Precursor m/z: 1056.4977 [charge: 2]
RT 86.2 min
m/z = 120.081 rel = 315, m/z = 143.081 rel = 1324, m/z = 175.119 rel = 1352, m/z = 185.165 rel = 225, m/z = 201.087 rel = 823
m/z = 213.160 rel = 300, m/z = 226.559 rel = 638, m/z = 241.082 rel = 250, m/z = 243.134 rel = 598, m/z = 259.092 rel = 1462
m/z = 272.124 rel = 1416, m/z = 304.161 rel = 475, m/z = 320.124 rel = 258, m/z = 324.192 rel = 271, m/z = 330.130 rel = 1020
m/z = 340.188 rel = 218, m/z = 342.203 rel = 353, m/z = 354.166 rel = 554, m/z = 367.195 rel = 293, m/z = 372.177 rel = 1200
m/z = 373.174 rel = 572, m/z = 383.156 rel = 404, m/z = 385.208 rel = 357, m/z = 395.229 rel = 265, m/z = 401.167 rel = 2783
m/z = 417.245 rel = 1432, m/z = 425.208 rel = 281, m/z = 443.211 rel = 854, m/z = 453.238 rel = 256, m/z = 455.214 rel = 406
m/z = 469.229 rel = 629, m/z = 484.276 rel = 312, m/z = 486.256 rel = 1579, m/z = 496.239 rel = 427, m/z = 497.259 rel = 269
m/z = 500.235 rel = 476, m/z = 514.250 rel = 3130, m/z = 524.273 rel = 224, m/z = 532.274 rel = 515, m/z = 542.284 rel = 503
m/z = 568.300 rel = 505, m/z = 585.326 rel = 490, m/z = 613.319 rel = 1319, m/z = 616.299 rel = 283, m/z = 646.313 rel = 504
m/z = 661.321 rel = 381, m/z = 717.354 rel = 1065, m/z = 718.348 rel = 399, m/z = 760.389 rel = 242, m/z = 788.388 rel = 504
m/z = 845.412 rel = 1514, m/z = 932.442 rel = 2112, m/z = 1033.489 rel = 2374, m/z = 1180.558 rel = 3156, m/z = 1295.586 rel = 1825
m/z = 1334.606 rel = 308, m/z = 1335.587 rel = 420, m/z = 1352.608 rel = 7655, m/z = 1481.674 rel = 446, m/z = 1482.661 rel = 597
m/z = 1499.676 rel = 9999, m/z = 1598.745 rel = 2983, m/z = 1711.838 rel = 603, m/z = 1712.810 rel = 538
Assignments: 175.119 = y1, 304.161 = y2, 417.245 = y3, 532.274 = y4, 646.313 = y5, 717.354 = y6, 788.388 = y7, 845.412 = y8, 1033.489 = y10, 1295.586 = y12, 1352.608 = y13, 1499.676 = y14, 1598.745 = y15, 1711.838 = y16, 143.081 = b2, 272.124 = b3, 401.167 = b4, 514.250 = b5, 613.319 = b6, 760.389 = b7, 932.442 = b9, 1180.558 = b11, 1334.606 = y13-18, 1335.587 = y13-17, 1481.674 = y14-18, 1482.661 = y14-17, 383.156 = b4-18, 496.239 = b5-18, 373.174 = a4, 486.256 = a5, 585.326 = a6, 185.165 = internal LV-28, 201.087 = internal AE, 213.160 = internal LV, 241.082 = internal EE-18, 243.134 = internal EL, 259.092 = internal EE, 320.124 = internal FGD, 324.192 = internal ELV-18, 330.130 = internal AEE, 342.203 = internal ELV, 354.166 = internal EEL-18, 372.177 = internal EEL, 443.211 = internal AEEL, 120.081 = Imm-F
Possible peptides: {"AAEELVFGDFTSGAANDIER": "99%"}
Mods: none | Molecular formula: C91H138N24O34 | Monoisotopic mass: 2110.9807 Da | Share of listed intensity explained: 90% | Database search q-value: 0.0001 | Source protein: ATP-dependent zinc metalloprotease FtsH (ftsH, H9UAJ7) | Location: 483-502 | Neutral mass: 2110.981 Da | Residues whose order the peaks leave open: none

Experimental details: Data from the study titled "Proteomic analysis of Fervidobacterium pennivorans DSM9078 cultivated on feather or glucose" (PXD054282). Source organism: Fervidobacterium pennivorans DSM 9078. Proteolysis was carried out with trypsin. Mass spectrometer used: Orbitrap Exploris 480.